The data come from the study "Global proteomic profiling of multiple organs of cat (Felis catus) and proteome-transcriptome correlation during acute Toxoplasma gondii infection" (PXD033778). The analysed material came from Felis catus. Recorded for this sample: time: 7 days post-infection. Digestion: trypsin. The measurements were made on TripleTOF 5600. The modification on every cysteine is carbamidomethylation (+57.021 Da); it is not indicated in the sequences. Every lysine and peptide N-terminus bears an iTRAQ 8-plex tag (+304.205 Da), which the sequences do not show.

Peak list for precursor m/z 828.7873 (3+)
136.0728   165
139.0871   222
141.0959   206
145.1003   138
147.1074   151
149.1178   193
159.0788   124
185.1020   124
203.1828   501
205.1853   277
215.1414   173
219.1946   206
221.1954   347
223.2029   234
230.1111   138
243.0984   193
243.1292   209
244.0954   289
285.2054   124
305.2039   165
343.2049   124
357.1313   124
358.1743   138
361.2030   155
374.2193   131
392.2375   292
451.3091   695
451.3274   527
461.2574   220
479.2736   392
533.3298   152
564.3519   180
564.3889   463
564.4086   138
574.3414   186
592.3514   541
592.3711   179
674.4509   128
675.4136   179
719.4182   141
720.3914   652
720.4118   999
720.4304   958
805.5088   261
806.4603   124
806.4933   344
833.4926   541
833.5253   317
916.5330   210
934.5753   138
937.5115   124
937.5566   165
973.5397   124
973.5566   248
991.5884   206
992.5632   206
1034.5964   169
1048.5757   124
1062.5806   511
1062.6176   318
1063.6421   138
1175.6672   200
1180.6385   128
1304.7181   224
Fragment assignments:
m/z 451.3091: y1 +K
m/z 564.4086: y2 +L
m/z 806.4933: y4 +NQ
m/z 937.5566: y5 +M
m/z 1180.6385: y7 +DQ
m/z 392.2375: b1 +S
m/z 479.2736: b2 +S
m/z 592.3514: b3 +I
m/z 720.4118: b4 +Q
m/z 833.4926: b5 +I
m/z 991.5884: b7 +TG
m/z 1062.6176: b8 +A
m/z 1175.6672: b9 +L
m/z 1304.7181: b10 +E
m/z 1048.5757: y6-NH3
m/z 461.2574: b2-H2O
m/z 574.3414: b3-H2O
m/z 916.5330: b6-H2O
m/z 973.5566: b7-H2O
m/z 564.3519: a3
m/z 230.1111: internal TGA
Best candidate: SSIQITGALEDQMNQLK 0.99
Chemical formula: C92[13C]14H182N28[15N]2O35S
Explained intensity: 39%
Backbone bonds with an ion: 13 of 16
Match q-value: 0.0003
Protein: Actinin alpha 2 (ACTN2, A0ABI7XGL5)
Protein positions: 663-679
Taxon: Felis catus
Measured neutral mass: 2483.340 Da
Order taken from the database: T6-G7, D11-Q12, N14-Q15